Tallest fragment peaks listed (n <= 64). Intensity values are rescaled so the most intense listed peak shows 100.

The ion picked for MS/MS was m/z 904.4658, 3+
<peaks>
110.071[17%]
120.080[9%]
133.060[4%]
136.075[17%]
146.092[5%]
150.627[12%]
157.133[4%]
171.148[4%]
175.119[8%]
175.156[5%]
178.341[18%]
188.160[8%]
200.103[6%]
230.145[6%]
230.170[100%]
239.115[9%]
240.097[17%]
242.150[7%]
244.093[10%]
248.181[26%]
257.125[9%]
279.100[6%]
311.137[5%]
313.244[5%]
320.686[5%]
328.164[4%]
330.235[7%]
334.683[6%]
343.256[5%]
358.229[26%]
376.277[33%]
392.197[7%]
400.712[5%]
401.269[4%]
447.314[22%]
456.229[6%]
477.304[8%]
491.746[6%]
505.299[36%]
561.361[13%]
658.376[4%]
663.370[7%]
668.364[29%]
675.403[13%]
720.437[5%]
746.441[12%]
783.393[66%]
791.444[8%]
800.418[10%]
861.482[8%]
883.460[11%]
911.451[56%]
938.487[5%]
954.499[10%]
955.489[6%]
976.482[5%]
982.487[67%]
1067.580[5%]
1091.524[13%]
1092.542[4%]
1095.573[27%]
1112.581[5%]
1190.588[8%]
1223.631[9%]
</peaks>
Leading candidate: [TMT6plex]-QFYDQALQQAVVDDDANNAK[TMT6plex]
Certainty: 99%
Alternatives: none
Molecular formula: C112[13C]8H185N29[15N]2O40 | Monoisotopic mass: 2710.3604 Da | Mass error: +5.6 ppm | Bond coverage: 15 of 19 | From protein: CD81 antigen (CD81, P60033) | Location: 125-144 | Organism: Homo sapiens | Stretches of unproven order: Q9-V11
Ions assigned: tag ion (230.170), b6+ (982.487), b4+ (783.393), b5+ (911.451), b2+ (505.299), y1+ (376.277), b3+ (668.364), b7+ (1095.573), b1+ (358.229), y2+ (447.314), Imm-Y (136.075), y4+ (675.403), y3+ (561.361), y8+ (1091.524), y5+ (746.441), a5+ (883.460), a6+ (954.499), internal DQ (244.093), b8+ (1223.631), internal QQ (257.125), Imm-F (120.080), y9+ (1190.588), a2+ (477.304), internal LQ (242.150), a1+ (330.235), internal YD (279.100), internal QA (200.103), a7+ (1067.580), y4-NH3+ (658.376), internal QQA (328.164)

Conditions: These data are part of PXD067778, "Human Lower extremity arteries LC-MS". The specimen is from Homo sapiens. Recorded for this sample: material: lower extremity artery. The protease used was trypsin. Instrument: TripleTOF 5600, HCD.